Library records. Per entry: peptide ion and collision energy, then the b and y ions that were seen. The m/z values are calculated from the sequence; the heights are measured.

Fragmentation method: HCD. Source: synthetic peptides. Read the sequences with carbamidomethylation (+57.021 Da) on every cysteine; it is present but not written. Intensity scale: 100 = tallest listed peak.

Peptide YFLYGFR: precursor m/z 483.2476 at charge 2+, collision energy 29
peak 175.119 8 y1+
peak 311.139 37 b2+
peak 379.209 17 y3+
peak 424.223 3 b3+
peak 542.272 50 y4+
peak 655.356 100 y5+
peak 802.425 31 y6+

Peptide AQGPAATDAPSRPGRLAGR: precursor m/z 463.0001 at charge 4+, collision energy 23
peak 200.103 12 b2+
peak 257.124 3 b3+
peak 379.892 6 y11+++
peak 418.234 1 y12+++
peak 451.916 3 y13+++
peak 475.595 3 y14+++
peak 496.251 1 b6+
peak 499.274 3 y15+++
peak 531.625 16 y16+++
peak 550.633 100 y17+++
peak 569.334 3 y11++
peak 593.319 1 y18+++
peak 597.299 1 b7+
peak 626.847 1 y12++
peak 677.371 1 y13++
peak 712.326 1 b8+
peak 712.889 1 y14++
peak 748.408 1 y15++

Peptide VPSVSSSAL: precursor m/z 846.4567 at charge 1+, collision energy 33
peak 132.102 1 y1+
peak 197.128 33 b2+
peak 203.139 6 y2+
peak 284.160 100 b3+
peak 290.171 5 y3+
peak 377.203 3 y4+
peak 383.229 35 b4+
peak 464.235 6 y5+
peak 470.261 27 b5+
peak 557.293 8 b6+
peak 563.304 7 y6+
peak 644.325 8 b7+
peak 650.336 2 y7+
peak 715.362 10 b8+
peak 747.388 35 y8+

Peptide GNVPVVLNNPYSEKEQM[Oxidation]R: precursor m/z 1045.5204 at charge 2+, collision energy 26
peak 172.072 12 b2+
peak 271.140 13 b3+
peak 467.261 6 b5+
peak 566.330 17 b6+
peak 579.255 5 y4+
peak 679.414 15 b7+
peak 762.859 5 y12++
peak 812.393 7 y13++
peak 910.454 100 y15++
peak 959.988 12 y16++
peak 1183.541 24 y9+
peak 1297.584 13 y10+
peak 1411.627 8 y11+
peak 1524.711 6 y12+

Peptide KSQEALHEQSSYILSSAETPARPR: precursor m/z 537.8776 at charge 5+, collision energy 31
peak 175.119 1 y1+
peak 216.134 1 b2+
peak 272.172 2 y2+
peak 298.685 3 y5++
peak 349.209 7 y6++
peak 357.856 1 y10+++
peak 413.730 5 y7++
peak 449.249 13 y8++
peak 462.233 1 b8++
peak 492.765 33 y9++
peak 526.262 5 b9++
peak 536.281 100 y10++
peak 569.778 6 b10++
peak 592.823 44 y11++
peak 596.363 3 y5+
peak 613.294 17 b11++
peak 649.365 3 y12++
peak 657.357 2 b6+
peak 694.826 28 b12++
peak 697.410 1 y6+
peak 730.896 1 y13++
peak 738.382 2 y20+++
peak 751.368 16 b13++
peak 794.416 1 b7+
peak 807.910 1 b14++
peak 923.458 1 b8+
peak 1388.644 1 b12+

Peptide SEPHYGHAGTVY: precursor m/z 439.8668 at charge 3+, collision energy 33
peak 182.081 100 y1+
peak 217.082 26 b2+
peak 281.150 2 y2+
peak 404.672 14 b7++
peak 440.191 6 b8++
peak 451.194 5 b4+
peak 468.702 16 b9++
peak 502.733 2 y9++
peak 519.225 8 b10++
peak 614.257 3 b5+
peak 671.278 3 b6+
peak 808.337 6 b7+
peak 936.396 3 b9+
peak 1037.443 2 b10+

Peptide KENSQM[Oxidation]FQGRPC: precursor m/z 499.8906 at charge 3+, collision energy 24
peak 179.048 5 y1+
peak 230.114 1 b4++
peak 258.145 1 b2+
peak 276.101 13 y2+
peak 294.143 15 b5++
peak 309.145 6 y5++
peak 367.661 63 b6++
peak 372.188 5 b3+
peak 382.679 13 y6++
peak 432.202 4 y3+
peak 441.195 10 b7++
peak 456.197 13 y7++
peak 459.220 4 b4+
peak 489.224 100 y4+
peak 505.224 8 b8++
peak 520.226 2 y8++
peak 533.735 1 b9++
peak 563.742 2 y9++
peak 587.278 32 b5+
peak 611.785 12 b10++
peak 617.282 59 y5+
peak 620.763 1 y10++
peak 660.312 4 b11++
peak 734.314 35 b6+
peak 764.351 39 y6+
peak 881.382 8 b7+
peak 911.386 3 y7+

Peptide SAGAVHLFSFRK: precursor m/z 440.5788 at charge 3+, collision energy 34
peak 147.113 25 y1+
peak 159.076 53 b2+
peak 216.098 10 b3+
peak 269.161 5 y4++
peak 450.282 31 y3+
peak 467.767 84 y7++
peak 537.314 33 y4+
peak 552.819 16 y9++
peak 581.330 83 y10++
peak 616.849 26 y11++
peak 684.383 100 y5+
peak 797.467 90 y6+
peak 934.526 40 y7+
peak 1033.594 6 y8+

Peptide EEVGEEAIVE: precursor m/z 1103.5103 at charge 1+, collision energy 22
peak 247.129 1 y2+
peak 259.092 2 b2+
peak 358.161 3 b3+
peak 360.213 1 y3+
peak 415.182 6 b4+
peak 431.250 1 y4+
peak 544.225 8 b5+
peak 560.293 4 y5+
peak 673.268 14 b6+
peak 744.305 62 b7+
peak 746.357 3 y7+
peak 845.425 5 y8+
peak 857.389 100 b8+
peak 956.457 51 b9+

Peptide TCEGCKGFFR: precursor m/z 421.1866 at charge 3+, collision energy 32
peak 175.119 39 y1+
peak 235.132 7 y3++
peak 262.086 24 b2+
peak 322.187 21 y2+
peak 327.690 7 y5++
peak 407.705 11 y6++
peak 436.216 30 y7++
peak 469.256 26 y3+
peak 500.737 21 y8++
peak 526.277 100 y4+
peak 580.752 28 y9++
peak 654.372 31 y5+
peak 814.403 7 y6+
peak 871.424 23 y7+
peak 1000.467 3 y8+

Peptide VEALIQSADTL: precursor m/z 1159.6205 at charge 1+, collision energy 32
peak 132.102 1 y1+
peak 229.118 29 b2+
peak 233.150 5 y2+
peak 300.155 100 b3+
peak 348.177 1 y3+
peak 413.239 64 b4+
peak 506.246 2 y5+
peak 526.324 15 b5+
peak 634.304 5 y6+
peak 654.382 4 b6+
peak 741.414 3 b7+
peak 747.388 1 y7+
peak 812.451 1 b8+
peak 927.478 1 b9+

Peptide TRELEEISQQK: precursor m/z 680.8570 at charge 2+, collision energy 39
peak 147.113 22 y1+
peak 275.171 7 y2+
peak 379.688 2 b6++
peak 387.199 8 b3+
peak 490.262 7 y4+
peak 500.283 6 b4+
peak 629.325 29 b5+
peak 630.333 2 y10++
peak 758.368 100 b6+
peak 871.452 22 b7+
peak 958.484 17 b8+
peak 1086.543 18 b9+
peak 1103.558 3 y9+
peak 1214.601 2 b10+